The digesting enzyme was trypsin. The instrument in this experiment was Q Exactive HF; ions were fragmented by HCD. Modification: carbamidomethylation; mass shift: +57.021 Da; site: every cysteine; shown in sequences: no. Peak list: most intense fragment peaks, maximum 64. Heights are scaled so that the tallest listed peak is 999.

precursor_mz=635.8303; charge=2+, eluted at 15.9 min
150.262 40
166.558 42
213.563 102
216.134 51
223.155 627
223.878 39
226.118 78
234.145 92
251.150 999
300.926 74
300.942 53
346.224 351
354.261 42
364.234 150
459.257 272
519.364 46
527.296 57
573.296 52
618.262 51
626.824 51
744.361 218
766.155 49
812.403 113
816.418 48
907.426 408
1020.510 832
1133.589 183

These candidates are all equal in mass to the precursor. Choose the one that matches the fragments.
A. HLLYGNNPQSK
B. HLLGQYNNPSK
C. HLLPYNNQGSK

Answer: A
The counts of b and y ions that match are 11 for A, 6 for B and 6 for C.

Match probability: 0.99
Peaks accounted for: 216.134 -> y2-H2O, 223.155 -> a2, 226.118 -> internal-PQ, 234.145 -> y2, 251.150 -> b2, 346.224 -> b3-H2O, 364.234 -> b3, 459.257 -> y4, 527.296 -> b4, 573.296 -> y5, 626.824 -> precursor-H2O++, 744.361 -> y7, 812.403 -> b7, 907.426 -> y8, 1020.510 -> y9, 1133.589 -> y10